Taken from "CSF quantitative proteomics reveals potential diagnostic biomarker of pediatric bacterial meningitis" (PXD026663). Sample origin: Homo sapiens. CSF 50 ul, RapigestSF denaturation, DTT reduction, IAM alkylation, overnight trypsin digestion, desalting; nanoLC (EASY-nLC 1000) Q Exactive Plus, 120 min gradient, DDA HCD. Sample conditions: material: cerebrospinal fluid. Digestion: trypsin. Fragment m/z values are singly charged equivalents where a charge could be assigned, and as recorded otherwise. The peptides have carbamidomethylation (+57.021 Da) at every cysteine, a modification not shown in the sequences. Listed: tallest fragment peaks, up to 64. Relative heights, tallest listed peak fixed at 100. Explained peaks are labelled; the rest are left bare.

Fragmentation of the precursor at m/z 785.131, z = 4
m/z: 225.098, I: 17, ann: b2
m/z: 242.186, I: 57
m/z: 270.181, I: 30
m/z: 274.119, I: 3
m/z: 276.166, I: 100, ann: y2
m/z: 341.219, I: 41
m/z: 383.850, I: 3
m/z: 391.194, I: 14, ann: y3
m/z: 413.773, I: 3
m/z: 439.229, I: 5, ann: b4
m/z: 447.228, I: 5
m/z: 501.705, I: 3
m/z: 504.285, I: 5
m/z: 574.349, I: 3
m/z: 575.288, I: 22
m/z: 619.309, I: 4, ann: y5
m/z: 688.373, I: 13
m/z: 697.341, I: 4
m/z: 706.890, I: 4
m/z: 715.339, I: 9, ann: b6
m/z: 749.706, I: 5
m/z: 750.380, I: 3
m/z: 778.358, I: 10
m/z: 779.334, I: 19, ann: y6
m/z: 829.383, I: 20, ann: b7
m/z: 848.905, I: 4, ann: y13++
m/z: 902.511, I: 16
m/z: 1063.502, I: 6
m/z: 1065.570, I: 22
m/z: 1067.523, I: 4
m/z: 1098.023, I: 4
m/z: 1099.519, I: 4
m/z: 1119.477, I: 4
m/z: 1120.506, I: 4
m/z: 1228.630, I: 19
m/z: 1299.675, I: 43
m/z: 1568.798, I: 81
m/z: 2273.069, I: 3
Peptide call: HSTIFENLANKADRDQYELLCLDN(deam)TR [90%]
Mods: deamidation on N24
Chemical formula: C133H209N39O47S
Theoretical neutral mass: 3136.4884 Da
Species: Homo sapiens
Observed mass: 3136.495 Da